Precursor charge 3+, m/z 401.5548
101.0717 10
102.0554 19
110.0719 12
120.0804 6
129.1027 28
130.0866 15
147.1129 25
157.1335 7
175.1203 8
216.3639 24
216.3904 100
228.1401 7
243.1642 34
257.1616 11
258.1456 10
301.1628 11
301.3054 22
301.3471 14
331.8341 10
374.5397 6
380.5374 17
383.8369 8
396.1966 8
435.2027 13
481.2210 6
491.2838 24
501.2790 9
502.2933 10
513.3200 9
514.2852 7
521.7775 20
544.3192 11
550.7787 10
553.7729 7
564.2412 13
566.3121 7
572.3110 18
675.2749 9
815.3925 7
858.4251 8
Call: ASRVSAENLQK (99%)
Mods: none
Monoisotopic mass: 1201.6415 Da
Share of listed intensity explained: 31%
Protein match: Protein diaphanous homolog 1 (Diaph1, O08808)
Protein positions: 1030-1040
Taxon: Mus musculus
Residues whose order the peaks leave open: S2-S5, L9-Q10
What each peak is:
- 147.1129: y1
- 502.2933: y4
- 566.3121: y10++
- 501.2790: b5
- 572.3110: b6
- 815.3925: b8
- 129.1027: y1-H2O
- 130.0866: y1-NH3
- 257.1616: y2-H2O
- 258.1456: y2-NH3
- 514.2852: y9-NH3++
- 544.3192: a6
- 101.0717: imm. Q
- 102.0554: imm. E

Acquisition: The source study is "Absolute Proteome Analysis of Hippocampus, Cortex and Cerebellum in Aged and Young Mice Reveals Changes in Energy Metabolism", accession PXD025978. The specimen is from Mus musculus. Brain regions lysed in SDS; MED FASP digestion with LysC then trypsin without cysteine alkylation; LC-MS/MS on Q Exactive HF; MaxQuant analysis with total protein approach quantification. Experimental condition: strain: C57BL/10J; extract: SDS lysate, MED FASP LysC and trypsin digest. The proteins were cleaved with trypsin. MS/MS on Q Exactive HF, fragmentation by HCD.